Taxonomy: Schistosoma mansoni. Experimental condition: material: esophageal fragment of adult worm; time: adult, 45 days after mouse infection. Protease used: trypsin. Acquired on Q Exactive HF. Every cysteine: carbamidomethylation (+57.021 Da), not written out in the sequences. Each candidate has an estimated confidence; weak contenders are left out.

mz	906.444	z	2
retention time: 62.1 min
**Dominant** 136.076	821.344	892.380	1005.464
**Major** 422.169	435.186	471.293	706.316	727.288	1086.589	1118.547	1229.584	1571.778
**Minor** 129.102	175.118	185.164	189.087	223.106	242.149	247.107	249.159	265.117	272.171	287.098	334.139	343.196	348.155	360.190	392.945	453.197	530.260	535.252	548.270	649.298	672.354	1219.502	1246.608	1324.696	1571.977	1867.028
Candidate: STYTLQLLAN[+0.9840]GNICDK
Est. probability: 99%
Matched intensity: 72%
Cleavages seen: 11 of 15
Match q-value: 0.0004
Precursor neutral mass: 1810.873 Da
Residues whose order the peaks leave open: S1-T2, Y3-T4, C14-K16
Fragment ions:
- y(3), 422.169
- y(4), 535.252
- y(5), 649.298
- y(6), 706.316
- y(7), 821.344
- y(8), 892.380
- y(9), 1005.464
- y(10), 1118.547
- y(11), 1246.608
- b(2), 189.087
- b(4), 453.197
- y(1)-H2O, 129.102
- y(11)-NH3, 1229.584
- b(3)-H2O, 334.139
- b(4)-H2O, 435.186
- b(5)-H2O, 548.270
- int(LQ), 242.149
- int(TY-H2O), 247.107
- int(TY), 265.117
- int(N[+0.9840]GN), 287.098
- int(TLQ), 343.196
- immonium Y, 136.076